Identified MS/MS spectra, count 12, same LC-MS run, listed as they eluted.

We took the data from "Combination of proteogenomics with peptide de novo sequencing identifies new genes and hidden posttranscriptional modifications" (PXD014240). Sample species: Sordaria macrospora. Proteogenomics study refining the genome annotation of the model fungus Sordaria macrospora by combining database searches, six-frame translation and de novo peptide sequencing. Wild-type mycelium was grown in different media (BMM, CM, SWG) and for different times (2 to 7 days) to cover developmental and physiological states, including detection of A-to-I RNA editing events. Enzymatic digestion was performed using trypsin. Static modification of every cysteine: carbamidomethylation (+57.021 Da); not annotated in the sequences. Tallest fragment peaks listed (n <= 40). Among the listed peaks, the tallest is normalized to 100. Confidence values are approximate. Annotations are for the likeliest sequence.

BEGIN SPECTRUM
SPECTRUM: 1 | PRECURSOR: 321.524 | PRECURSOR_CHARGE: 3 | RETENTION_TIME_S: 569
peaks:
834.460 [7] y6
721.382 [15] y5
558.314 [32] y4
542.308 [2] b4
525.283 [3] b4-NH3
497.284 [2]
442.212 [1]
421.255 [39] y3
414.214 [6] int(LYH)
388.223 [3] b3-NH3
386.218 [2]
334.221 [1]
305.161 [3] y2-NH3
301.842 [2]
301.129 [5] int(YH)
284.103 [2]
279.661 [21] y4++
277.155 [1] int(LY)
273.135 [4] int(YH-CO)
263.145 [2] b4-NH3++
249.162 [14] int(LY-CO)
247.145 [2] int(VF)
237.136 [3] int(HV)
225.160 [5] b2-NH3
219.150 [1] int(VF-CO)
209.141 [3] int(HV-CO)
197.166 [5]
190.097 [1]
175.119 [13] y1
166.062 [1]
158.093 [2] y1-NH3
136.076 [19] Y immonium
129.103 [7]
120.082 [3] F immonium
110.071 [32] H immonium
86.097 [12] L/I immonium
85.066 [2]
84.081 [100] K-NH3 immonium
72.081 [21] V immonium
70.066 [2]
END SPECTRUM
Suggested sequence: KLYHVFR
Chance of being right: 99%
Calculated monoisotopic mass: 961.5498 Da; Bond coverage: 5 of 6; Organism: Sordaria macrospora

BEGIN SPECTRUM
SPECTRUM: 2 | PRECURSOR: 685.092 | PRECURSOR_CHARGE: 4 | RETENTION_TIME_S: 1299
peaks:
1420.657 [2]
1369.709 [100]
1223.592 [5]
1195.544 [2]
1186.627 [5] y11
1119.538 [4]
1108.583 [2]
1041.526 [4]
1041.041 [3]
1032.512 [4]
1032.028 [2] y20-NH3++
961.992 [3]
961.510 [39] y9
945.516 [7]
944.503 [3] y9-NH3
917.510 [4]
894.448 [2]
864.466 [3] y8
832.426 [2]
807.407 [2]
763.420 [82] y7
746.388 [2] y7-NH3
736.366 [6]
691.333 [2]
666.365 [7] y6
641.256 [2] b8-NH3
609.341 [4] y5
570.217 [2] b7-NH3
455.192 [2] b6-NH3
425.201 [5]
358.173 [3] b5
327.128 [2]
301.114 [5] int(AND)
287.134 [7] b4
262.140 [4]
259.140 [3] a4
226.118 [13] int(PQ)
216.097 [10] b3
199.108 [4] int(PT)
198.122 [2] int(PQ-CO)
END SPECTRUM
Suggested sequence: SAGAANDASAPSRPNPSPQPTPGPSHLR
Chance of being right: 90%
Calculated monoisotopic mass: 2736.3328 Da; Bond coverage: 9 of 27; Organism: Sordaria macrospora

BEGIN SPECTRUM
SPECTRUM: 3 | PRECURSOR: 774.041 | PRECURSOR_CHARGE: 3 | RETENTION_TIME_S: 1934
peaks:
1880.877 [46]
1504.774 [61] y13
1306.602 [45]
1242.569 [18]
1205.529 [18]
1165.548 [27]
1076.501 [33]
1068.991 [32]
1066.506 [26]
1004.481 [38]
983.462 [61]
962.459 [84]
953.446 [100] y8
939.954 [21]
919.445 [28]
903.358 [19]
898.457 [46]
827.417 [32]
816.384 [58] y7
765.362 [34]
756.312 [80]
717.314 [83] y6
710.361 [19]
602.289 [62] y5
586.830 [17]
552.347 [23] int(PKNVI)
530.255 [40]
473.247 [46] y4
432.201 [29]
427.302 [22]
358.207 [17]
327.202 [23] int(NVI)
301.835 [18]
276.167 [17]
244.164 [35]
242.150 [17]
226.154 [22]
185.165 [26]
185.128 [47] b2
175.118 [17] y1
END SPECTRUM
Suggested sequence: ALEEDEEPKNVIHVDEPNSR
Chance of being right: 90%
Calculated monoisotopic mass: 2319.0979 Da; Bond coverage: 8 of 19; Organism: Sordaria macrospora

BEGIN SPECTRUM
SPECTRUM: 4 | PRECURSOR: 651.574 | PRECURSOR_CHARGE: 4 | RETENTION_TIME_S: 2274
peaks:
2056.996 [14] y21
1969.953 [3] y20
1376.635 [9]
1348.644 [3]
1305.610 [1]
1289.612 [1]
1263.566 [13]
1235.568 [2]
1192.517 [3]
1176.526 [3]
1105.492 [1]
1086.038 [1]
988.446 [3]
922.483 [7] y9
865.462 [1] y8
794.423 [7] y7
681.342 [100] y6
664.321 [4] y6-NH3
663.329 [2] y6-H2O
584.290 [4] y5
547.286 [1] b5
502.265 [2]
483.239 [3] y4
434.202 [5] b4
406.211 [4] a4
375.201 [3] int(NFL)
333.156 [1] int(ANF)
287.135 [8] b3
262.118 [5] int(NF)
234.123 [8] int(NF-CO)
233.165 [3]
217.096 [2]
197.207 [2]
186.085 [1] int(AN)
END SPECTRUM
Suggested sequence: TANFLSGSSRPQSSGGFGAIPTNHGR
Chance of being right: 90%
Calculated monoisotopic mass: 2602.2637 Da; Bond coverage: 10 of 25; Organism: Sordaria macrospora

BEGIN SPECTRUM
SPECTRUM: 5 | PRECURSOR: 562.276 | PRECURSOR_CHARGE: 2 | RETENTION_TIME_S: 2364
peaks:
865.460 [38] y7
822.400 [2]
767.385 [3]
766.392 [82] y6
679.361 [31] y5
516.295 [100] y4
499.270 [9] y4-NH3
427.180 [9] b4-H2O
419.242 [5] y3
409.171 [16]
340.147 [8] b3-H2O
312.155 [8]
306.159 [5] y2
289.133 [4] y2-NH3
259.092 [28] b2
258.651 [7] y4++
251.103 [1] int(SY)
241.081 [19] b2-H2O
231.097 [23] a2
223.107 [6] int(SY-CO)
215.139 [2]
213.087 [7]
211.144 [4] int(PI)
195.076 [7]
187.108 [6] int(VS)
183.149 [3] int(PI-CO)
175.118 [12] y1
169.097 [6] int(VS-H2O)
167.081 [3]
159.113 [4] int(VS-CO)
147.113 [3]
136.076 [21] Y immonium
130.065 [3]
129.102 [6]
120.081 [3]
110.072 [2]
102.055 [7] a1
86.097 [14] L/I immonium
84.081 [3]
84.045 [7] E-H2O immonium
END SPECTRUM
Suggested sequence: EEVSYPIMR
Chance of being right: 99%
Calculated monoisotopic mass: 1122.5379 Da; Bond coverage: 7 of 8; Organism: Sordaria macrospora

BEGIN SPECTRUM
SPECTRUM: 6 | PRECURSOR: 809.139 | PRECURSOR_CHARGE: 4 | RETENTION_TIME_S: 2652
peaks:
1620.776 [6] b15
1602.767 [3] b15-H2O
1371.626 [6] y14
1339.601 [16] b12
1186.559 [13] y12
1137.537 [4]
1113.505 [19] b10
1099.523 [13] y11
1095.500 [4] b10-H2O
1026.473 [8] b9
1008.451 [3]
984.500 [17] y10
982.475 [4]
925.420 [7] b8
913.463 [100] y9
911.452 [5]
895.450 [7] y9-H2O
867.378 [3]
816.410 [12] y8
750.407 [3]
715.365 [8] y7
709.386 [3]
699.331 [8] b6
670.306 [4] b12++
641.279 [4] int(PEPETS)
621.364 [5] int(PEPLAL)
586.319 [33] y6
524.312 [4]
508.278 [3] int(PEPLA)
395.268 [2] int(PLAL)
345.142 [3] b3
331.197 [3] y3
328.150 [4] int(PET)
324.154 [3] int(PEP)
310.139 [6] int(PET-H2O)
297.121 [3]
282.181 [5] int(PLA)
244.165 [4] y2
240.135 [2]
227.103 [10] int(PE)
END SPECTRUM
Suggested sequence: SEQKPEPETSPEPLALEGQSDAPTEPASSPK
Chance of being right: 99%
Calculated monoisotopic mass: 3232.5259 Da; Bond coverage: 17 of 30; Organism: Sordaria macrospora

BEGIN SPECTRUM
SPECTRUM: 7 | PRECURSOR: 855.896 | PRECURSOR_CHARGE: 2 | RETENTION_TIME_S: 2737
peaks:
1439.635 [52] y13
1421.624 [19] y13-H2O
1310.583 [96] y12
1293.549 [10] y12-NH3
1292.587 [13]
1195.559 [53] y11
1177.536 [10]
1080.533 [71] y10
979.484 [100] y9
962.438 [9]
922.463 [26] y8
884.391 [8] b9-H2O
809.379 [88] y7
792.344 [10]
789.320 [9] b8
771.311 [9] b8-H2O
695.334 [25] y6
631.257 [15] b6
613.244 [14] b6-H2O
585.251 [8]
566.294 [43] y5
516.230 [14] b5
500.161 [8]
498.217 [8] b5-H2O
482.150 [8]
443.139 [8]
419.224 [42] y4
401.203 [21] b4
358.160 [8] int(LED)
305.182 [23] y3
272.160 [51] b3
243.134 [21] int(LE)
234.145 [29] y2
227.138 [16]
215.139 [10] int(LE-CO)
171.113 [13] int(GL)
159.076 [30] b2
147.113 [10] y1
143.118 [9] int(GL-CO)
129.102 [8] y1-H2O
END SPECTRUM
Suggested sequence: TGLEDDTGINEFNASK
Chance of being right: 99%
Calculated monoisotopic mass: 1709.7744 Da; Bond coverage: 14 of 15; Organism: Sordaria macrospora

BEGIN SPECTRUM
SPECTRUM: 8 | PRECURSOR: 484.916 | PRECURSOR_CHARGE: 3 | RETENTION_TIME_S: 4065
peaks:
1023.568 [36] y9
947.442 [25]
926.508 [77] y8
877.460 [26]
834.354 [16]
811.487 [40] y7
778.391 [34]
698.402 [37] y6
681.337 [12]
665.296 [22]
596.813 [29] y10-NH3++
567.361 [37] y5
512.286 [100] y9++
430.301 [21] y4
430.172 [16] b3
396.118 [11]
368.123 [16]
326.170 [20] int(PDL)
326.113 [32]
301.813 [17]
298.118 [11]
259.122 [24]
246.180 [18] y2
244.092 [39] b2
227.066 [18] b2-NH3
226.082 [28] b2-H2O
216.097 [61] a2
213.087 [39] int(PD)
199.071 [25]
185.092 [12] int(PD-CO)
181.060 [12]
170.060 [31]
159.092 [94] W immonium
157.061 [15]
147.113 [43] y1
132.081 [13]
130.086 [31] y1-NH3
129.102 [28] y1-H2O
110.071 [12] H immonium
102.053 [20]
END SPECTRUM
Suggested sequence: NEWPDLMHALVK
Chance of being right: 99%
Calculated monoisotopic mass: 1451.7231 Da; Bond coverage: 9 of 11; Organism: Sordaria macrospora

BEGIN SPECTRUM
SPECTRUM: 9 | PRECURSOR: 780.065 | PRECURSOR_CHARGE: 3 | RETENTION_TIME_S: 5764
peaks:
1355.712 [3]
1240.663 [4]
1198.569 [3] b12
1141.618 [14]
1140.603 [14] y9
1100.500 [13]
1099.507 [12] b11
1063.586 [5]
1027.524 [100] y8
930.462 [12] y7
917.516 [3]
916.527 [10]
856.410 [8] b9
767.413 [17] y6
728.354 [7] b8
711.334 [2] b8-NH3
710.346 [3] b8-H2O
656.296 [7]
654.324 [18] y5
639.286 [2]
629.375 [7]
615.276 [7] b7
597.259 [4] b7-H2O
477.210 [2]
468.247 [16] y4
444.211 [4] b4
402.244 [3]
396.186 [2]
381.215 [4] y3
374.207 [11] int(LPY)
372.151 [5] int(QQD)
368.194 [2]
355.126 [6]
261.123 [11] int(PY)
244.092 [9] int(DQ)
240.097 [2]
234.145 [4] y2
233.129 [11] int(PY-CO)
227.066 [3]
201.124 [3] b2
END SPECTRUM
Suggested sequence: ISDQGGGIQQDVLPYLWSFSK
Chance of being right: 99%
Calculated monoisotopic mass: 2337.1641 Da; Bond coverage: 14 of 20; Organism: Sordaria macrospora
Probable co-eluting peptide: LTDLSSSEITDLFSTVQVVQR (3+, m/z 780.08): y3 402.244, y5 629.375, y8 916.527, y9 1063.586

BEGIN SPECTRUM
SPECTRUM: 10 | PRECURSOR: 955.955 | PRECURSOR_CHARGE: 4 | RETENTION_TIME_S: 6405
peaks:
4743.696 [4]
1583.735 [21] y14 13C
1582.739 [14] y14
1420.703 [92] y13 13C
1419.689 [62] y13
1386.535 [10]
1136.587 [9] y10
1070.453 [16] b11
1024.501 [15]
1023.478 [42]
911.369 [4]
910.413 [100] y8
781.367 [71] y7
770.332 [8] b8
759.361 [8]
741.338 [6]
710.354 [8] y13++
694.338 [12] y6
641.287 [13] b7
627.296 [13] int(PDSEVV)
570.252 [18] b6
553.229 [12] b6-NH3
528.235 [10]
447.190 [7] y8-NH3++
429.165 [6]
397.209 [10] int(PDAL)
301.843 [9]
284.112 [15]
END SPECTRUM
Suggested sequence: SENPAAAEGGWLSDINPDSEVVYPDALIESGFDEVK
Chance of being right: 90%
Calculated monoisotopic mass: 3819.7639 Da; Bond coverage: 10 of 35; Organism: Sordaria macrospora

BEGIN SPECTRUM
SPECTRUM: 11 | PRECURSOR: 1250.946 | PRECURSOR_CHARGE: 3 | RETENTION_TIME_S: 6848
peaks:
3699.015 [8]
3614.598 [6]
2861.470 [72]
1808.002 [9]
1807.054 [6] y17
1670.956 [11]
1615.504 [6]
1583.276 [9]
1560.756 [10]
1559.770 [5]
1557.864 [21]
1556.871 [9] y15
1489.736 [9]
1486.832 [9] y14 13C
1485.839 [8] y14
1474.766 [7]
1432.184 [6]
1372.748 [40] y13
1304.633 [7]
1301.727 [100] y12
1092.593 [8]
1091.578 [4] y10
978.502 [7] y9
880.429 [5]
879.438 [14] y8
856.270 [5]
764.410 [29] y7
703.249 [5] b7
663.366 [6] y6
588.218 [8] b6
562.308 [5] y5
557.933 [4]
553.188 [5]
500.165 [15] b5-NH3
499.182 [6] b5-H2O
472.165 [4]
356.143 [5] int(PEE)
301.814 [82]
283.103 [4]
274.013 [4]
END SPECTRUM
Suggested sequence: SEEGNADTSPEEWEAQLAHLALAPILVDTTNLTSK
Chance of being right: 90%
Calculated monoisotopic mass: 3749.8272 Da; Bond coverage: 13 of 34; Organism: Sordaria macrospora

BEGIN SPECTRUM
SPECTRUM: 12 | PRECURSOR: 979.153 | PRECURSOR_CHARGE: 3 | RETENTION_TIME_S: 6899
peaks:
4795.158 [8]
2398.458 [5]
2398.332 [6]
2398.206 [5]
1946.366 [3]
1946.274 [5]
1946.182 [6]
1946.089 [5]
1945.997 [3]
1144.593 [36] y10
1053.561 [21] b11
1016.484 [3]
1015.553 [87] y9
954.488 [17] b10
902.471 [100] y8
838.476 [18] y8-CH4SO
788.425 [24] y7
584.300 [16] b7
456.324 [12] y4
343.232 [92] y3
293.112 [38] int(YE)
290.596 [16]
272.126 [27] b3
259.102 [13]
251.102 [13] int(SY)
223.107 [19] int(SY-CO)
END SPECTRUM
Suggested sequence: VGDIGAAIQEVMESYEVEINGQM(ox)LPVK
Chance of being right: 90%
Calculated monoisotopic mass: 2934.4355 Da; Bond coverage: 10 of 26; Organism: Sordaria macrospora